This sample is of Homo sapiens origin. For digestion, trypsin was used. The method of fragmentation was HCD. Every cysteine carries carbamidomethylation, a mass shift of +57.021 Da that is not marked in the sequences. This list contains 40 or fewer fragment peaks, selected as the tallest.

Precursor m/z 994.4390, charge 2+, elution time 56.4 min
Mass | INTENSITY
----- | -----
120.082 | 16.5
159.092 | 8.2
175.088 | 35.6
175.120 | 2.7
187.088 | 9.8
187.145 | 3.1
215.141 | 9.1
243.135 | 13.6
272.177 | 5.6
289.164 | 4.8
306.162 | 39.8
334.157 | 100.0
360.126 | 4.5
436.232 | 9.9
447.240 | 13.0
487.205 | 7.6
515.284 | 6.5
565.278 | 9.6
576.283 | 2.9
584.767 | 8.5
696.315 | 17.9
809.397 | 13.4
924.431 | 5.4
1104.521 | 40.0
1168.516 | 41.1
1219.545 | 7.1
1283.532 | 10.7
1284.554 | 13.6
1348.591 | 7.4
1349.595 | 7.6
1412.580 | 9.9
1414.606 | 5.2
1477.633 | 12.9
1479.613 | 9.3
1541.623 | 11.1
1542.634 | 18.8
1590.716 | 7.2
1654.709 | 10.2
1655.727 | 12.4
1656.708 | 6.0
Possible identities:
1) FWIEEDPM(+15.99)DIMEFNR	firm
PTMs: oxidation on M8
Molecular formula: C89H126N20O28S2
Calculated monoisotopic mass: 1986.8492 Da
Precursor error: +7.2 ppm
Matched intensity: 81%
Bonds covered: 12 of 14
Protein match: ELMO domain-containing protein 1 (ELMOD1, Q8N336)
Measured neutral mass: 1986.863 Da
Explained peaks: y1 = 175.12; y2 = 289.16; y3 = 436.23; y4 = 565.28; y5 = 696.32; y6 = 809.40; y7 = 924.43; y9 = 1168.52; y9(2+) = 584.77; y10 = 1283.53; y11 = 1412.58; y12 = 1541.62; y13 = 1654.71; b2 = 334.16; b3 = 447.24; b4 = 576.28; y9-CH4SO = 1104.52; y10-CH4SO = 1219.55; y11-CH4SO = 1348.59; y12-CH4SO = 1477.63; y13-CH4SO = 1590.72; a2 = 306.16; int IE-CO = 215.14; int IE = 243.14; int DPM(+15.99) = 360.13; int IEED = 487.21; imm. F = 120.08; imm. W = 159.09; y11-CH4SO 13C = 1349.60; y12 13C = 1542.63